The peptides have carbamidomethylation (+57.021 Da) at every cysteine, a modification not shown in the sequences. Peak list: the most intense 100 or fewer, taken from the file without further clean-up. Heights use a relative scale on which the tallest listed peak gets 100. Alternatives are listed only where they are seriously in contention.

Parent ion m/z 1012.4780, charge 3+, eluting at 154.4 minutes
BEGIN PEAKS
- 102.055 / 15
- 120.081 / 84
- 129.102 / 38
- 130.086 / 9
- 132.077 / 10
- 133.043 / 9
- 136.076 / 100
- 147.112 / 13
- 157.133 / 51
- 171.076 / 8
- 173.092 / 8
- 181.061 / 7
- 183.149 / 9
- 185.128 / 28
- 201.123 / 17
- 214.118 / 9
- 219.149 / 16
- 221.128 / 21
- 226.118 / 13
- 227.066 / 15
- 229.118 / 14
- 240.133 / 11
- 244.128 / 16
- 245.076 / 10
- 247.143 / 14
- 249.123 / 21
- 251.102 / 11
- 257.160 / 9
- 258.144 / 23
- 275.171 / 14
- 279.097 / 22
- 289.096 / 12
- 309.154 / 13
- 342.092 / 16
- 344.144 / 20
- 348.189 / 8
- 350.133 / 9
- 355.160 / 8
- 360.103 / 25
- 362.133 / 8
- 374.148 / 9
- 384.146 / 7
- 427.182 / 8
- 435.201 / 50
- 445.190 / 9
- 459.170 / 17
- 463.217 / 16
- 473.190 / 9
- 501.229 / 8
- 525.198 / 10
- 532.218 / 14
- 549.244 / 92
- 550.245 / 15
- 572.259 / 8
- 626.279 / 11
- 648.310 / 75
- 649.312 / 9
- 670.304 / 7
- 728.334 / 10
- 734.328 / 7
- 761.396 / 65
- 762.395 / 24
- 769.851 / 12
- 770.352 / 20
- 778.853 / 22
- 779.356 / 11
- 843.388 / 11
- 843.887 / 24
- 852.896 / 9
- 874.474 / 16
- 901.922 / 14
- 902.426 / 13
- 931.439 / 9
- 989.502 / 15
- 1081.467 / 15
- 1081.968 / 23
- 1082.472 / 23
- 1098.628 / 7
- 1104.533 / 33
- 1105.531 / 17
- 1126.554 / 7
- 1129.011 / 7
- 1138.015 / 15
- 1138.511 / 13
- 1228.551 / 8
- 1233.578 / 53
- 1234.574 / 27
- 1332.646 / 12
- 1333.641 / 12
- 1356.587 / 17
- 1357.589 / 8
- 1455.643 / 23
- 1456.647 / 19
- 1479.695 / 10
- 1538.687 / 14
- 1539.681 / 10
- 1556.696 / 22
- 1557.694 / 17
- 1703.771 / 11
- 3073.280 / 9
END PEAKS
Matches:
  ALYDYTAADKDEVTFVEDDIIVNCQK - 99%
PTMs: only the fixed ones | Calculated monoisotopic mass: 3034.4117 Da | Intensity explained: 89% | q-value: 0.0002 | Precursor neutral mass: 3034.412 Da | Order not fixed by the main ion series: A1-L2, T6-E12
Assigned peaks: imm. Y at 136.08, y4 at 549.24, imm. F at 120.08, y5 at 648.31, y6 at 761.40, y10 at 1233.58, a2 at 157.13, y3 at 435.20, y1-H2O at 129.10, y9 at 1104.53, b2 at 185.13, y10 M+1 at 1234.57, EDD internal at 360.10, y6 M+1 at 762.40, b15-NH3^2 at 843.89, b13 at 1455.64, b19^2 M+1 at 1081.97, b19^2 M+2 at 1082.47, y2-NH3 at 258.14, b14^2 at 778.85, YD internal at 279.10, b14 at 1556.70, TF internal at 249.12, TF-CO internal at 221.13, DEV internal at 344.14, b14-NH3^2 at 770.35, b13 M+1 at 1456.65, b14 M+1 at 1557.69, b12 at 1356.59, VEDD internal at 459.17, VT internal at 201.12, y9 M+1 at 1105.53, y7 at 874.47, b4 at 463.22, EDD-H2O internal at 342.09, DK internal at 244.13, FV-CO internal at 219.15, y8 at 989.50, DE-H2O internal at 227.07, imm. E at 102.06, b20^2 at 1138.02, y4 M+1 at 550.25, b19^2 at 1081.47, EV internal at 229.12, FV internal at 247.14, b16^2 at 901.92, y2 at 275.17, b14-H2O at 1538.69, y4-NH3 at 532.22, b16^2 M+1 at 902.43, y1 at 147.11, b20^2 M+1 at 1138.51, b14-H2O^2 at 769.85, CQ internal at 289.10, y11 M+1 at 1333.64, y11 at 1332.65, YD-CO internal at 251.10, b15-H2O^2 at 843.39, b5 at 626.28, b15 at 1703.77, b14^2 M+1 at 779.36, DE internal at 245.08, b13^2 at 728.33, b14-H2O M+1 at 1539.68, y12 at 1479.70, imm. C(cam) at 133.04, y2-H2O at 257.16, y5 M+1 at 649.31, y1-NH3 at 130.09, VNC internal at 374.15, DEVT internal at 445.19, VN internal at 214.12, TA internal at 173.09, b12 M+1 at 1357.59, b3 at 348.19, b20-H2O^2 at 1129.01

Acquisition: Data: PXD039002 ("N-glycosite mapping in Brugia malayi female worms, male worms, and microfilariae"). The analysed material came from Brugia malayi. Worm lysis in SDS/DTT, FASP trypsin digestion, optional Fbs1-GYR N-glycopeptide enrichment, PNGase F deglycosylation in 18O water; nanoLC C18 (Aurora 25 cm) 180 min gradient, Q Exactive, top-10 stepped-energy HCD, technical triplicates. Conditions of this sample: material: whole worms; time: adult male; treatment: PNGase F deglycosylation in 18O water; extract: total tryptic peptides (no enrichment). Digestion enzyme: trypsin. The instrument was Q Exactive.